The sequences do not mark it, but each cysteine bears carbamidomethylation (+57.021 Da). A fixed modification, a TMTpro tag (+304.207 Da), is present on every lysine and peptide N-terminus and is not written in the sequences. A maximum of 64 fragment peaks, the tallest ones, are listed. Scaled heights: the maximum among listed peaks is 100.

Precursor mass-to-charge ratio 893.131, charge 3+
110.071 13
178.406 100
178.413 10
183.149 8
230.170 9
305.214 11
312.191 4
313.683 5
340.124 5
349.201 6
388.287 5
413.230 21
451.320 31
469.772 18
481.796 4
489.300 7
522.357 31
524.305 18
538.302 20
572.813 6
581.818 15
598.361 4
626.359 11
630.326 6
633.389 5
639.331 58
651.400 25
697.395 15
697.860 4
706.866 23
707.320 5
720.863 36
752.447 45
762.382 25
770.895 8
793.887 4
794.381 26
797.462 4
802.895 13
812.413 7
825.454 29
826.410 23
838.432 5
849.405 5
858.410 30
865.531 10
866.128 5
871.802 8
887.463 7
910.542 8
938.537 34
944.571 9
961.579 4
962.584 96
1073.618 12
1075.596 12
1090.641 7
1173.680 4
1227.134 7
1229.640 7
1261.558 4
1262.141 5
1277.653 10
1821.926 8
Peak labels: {"451.320": "y1", "522.357": "y2", "651.400": "y3", "752.447": "y4", "865.531": "y5", "962.584": "y6", "481.796": "y6(2+)", "1090.641": "y7", "489.300": "b2", "626.359": "b3", "313.683": "b3(2+)", "697.395": "b4", "349.201": "b4(2+)", "825.454": "b5", "413.230": "b5(2+)", "938.537": "b6", "469.772": "b6(2+)", "1075.596": "b7", "538.302": "b7(2+)", "581.818": "b8(2+)", "1277.653": "b9", "639.331": "b9(2+)", "720.863": "b10(2+)", "794.381": "b11(2+)", "858.410": "b12(2+)", "633.389": "y3-H2O", "944.571": "y6-H2O", "1073.618": "y7-NH3", "1173.680": "y8-CH4SO", "572.813": "b8-H2O(2+)", "630.326": "b9-H2O(2+)", "849.405": "b12-H2O(2+)", "598.361": "a3", "797.462": "a5", "910.542": "a6", "871.802": "precursor-CH4SO(3+)", "887.463": "precursor-NH3(3+)", "312.191": "int PLT", "340.124": "int HSD", "110.071": "immonium H", "305.214": "whole tag"}
Peptide call: PSHAQLHSDYM[+15.9949]QPLTEAK, 0.90
PTMs: oxidation on M11 | Molecular formula: C105[13C]14H187N27[15N]4O36S | Explained intensity: 70% | Bond coverage: 16 of 17 | Protein: Xaa-Pro aminopeptidase 3 (XPNPEP3, Q9NQH7) | Organism: Homo sapiens | Residues whose order the peaks leave open: P1-S2

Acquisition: Sample from Homo sapiens. The digest was prepared with trypsin. Instrument = Orbitrap Fusion Lumos; fragmentation = HCD.